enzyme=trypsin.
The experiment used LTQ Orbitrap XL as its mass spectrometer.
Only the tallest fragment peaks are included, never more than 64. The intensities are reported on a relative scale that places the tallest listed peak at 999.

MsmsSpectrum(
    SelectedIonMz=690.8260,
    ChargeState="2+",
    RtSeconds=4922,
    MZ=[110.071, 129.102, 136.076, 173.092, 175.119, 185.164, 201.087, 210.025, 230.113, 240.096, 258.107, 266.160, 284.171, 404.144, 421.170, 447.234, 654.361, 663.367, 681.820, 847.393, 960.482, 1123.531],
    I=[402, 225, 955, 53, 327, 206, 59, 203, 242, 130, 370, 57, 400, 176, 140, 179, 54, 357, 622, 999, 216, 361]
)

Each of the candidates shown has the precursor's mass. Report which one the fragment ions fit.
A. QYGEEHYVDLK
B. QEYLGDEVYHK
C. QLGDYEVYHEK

B = QEYLGDEVYHK. Matched b and y ions per candidate: 0 for A, 7 for B and 0 for C.

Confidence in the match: 99%
Annotation:
110.071 imm H
129.102 y1-H2O
136.076 imm Y
230.113 a2
240.096 b2-H2O
258.107 b2
266.160 y2-H2O
284.171 y2
404.144 b3-NH3
421.170 b3
447.234 y3
681.820 p-H2O++
847.393 y7
960.482 y8
1123.531 y9